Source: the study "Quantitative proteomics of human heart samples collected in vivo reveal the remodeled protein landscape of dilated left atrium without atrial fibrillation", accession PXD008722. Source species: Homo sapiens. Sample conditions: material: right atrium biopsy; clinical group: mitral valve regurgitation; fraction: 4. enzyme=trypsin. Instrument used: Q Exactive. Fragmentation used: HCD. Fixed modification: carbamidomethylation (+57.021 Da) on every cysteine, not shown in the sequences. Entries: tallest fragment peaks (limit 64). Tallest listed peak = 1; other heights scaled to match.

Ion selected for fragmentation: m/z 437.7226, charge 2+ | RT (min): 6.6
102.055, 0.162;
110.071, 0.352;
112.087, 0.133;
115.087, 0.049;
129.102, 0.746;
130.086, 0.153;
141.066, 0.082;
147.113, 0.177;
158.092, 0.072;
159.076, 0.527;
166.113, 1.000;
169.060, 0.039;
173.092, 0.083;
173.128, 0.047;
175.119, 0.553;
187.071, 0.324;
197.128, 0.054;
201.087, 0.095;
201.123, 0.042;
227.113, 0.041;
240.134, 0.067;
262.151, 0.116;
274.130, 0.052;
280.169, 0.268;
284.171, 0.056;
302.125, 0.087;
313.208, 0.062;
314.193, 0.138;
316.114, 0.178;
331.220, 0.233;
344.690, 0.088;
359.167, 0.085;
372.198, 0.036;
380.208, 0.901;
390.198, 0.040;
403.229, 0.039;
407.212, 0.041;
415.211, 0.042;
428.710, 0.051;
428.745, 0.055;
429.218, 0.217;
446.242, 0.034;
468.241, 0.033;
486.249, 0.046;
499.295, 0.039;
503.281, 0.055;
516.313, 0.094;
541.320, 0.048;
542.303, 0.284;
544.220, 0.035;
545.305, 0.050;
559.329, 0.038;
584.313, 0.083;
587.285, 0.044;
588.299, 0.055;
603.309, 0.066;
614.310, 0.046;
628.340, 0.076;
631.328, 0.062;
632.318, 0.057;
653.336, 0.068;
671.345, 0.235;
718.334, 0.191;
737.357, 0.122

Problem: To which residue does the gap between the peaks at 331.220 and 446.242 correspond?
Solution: With a residue mass of 115.027, aspartate (D) matches the gap of 115.022.

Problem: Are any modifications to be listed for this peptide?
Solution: Nope.

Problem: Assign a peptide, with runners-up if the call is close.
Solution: DAELDRR [99%]

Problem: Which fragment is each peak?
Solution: y1 at 175.119, y2 at 331.220, y3 at 446.242, y4 at 559.329, y4^2+ at 280.169, y5^2+ at 344.690, y6^2+ at 380.208, b2 at 187.071, b3 at 316.114, b5 at 544.220, y1-NH3 at 158.092, y2-H2O at 313.208, y2-NH3 at 314.193, y4-H2O at 541.320, y4-NH3 at 542.303, y5-NH3 at 671.345, b2-H2O at 169.060, a2 at 159.076, internal-AE-CO at 173.092, internal-AE at 201.087, imm. E at 102.055, imm. R-NH3 at 112.087

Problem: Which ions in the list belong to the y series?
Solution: y1, y2, y3, y4, y5 and y6.

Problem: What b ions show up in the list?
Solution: b2, b3 and b5.

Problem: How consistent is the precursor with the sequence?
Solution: Calculated m/z 437.7225 implies an error of +0.2 ppm.